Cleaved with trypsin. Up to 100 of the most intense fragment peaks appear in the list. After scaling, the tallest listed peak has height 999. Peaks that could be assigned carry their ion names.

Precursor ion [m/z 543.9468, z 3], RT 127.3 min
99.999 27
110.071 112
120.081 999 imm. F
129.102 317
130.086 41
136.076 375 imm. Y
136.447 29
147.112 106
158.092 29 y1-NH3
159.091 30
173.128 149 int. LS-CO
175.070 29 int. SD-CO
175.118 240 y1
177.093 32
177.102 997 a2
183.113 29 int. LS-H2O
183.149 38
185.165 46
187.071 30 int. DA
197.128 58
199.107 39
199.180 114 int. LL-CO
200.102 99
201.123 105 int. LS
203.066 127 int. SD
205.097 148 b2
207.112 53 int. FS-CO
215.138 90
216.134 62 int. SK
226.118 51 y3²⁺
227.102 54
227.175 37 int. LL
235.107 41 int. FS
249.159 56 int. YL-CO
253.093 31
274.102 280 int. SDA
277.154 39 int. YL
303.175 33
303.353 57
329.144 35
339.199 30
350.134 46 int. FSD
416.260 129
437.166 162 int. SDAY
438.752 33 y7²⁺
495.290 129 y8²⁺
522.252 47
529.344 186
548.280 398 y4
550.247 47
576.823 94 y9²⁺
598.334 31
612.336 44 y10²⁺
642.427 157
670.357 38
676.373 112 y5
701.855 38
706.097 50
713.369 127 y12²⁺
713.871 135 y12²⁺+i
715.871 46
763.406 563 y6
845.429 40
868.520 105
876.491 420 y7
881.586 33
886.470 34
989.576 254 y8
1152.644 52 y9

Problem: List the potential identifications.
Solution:
* GFSDAYLLSKPFER (confidence 99%)

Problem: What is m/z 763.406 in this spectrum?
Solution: m/z 763.406 corresponds to y6, i.e. the last 6 residues (SKPFER), charge 1+.

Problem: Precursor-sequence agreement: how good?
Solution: We calculate m/z 543.9472, so the error is -0.8 ppm.